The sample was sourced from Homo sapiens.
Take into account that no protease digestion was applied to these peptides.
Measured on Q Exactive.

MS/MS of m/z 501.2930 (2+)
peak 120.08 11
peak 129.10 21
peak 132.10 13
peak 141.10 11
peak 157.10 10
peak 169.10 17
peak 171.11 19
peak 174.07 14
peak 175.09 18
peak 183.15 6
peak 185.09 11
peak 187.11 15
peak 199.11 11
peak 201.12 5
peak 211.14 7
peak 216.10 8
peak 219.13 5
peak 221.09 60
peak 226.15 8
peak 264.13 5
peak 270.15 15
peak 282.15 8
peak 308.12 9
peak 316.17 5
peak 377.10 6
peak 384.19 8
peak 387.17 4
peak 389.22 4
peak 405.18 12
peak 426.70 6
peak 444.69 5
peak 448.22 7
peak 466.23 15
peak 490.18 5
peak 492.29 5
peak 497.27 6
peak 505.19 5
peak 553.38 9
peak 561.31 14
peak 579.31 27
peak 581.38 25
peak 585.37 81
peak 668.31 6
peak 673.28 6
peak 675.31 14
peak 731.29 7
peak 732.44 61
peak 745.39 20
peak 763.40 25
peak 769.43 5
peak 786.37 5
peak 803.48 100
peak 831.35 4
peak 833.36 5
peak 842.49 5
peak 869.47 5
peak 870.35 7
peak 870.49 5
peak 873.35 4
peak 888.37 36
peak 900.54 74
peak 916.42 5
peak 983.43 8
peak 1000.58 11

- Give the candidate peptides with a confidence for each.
  TPAFPRSLL (confidence 0.98)

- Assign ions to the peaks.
  y7 803.48 | y5 585.37 | y8 900.54 | y6 732.44 | a2 171.11 | internal PA 169.10 | b3 270.15 | y1 132.10 | b2 199.11 | internal PA-CO 141.10 | imm. F 120.08 | internal SL 201.12 | internal PAF 316.17 | precursor-H2O 2+ 492.29

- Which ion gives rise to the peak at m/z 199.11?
  m/z 199.11 represents b2, namely the first 2 residues (TP), charge 1+.

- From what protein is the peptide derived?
  Lysine-specific demethylase 3B (KDM3B, Q7LBC6), residues 602 to 610.